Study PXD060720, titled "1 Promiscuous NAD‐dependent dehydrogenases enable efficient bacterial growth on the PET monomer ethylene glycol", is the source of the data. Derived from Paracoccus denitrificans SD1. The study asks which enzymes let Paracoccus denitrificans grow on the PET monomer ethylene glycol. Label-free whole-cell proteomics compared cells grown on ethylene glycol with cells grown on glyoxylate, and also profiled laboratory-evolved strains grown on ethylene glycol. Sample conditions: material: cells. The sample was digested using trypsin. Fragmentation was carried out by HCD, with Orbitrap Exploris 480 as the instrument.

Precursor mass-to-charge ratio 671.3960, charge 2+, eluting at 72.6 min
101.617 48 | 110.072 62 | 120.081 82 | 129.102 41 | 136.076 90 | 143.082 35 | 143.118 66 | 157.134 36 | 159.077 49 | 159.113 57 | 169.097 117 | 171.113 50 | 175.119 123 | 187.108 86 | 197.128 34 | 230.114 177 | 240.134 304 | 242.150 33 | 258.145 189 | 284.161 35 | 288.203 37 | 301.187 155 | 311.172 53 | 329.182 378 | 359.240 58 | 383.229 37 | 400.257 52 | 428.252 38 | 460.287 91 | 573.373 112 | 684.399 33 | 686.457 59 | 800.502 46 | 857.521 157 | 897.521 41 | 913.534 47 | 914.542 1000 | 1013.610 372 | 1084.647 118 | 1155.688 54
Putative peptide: VSAAVGGNLLTALR
Posterior probability: 99%
Mods: none
Elemental formula: C58H104N18O18
Calculated mass: 1340.7776 Da
Intensity explained: 88%
Bond coverage: 12 of 13
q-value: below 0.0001
Protein's organism: Paracoccus denitrificans
Order taken from the database: V1-S2
Annotation:
101.617 48 ? | 110.072 62 ? | 120.081 82 ? | 129.102 41 ? | 136.076 90 ? | 143.082 35 internal-AA | 143.118 66 internal-AV-28 | 157.134 36 ? | 159.077 49 internal-SA | 159.113 57 a2 | 169.097 117 b2-18 | 171.113 50 internal-AV | 175.119 123 y1 | 187.108 86 b2 | 197.128 34 ? | 230.114 177 internal-SAA | 240.134 304 b3-18 | 242.150 33 internal-AAV | 258.145 189 b3 | 284.161 35 ? | 288.203 37 y2 | 301.187 155 a4 | 311.172 53 b4-18 | 329.182 378 b4 | 359.240 58 y3 | 383.229 37 ? | 400.257 52 a5 | 428.252 38 b5 | 460.287 91 y4 | 573.373 112 y5 | 684.399 33 ? | 686.457 59 y6 | 800.502 46 y7 | 857.521 157 y8 | 897.521 41 y9-17 | 913.534 47 ? | 914.542 1000 y9 | 1013.610 372 y10 | 1084.647 118 y11 | 1155.688 54 y12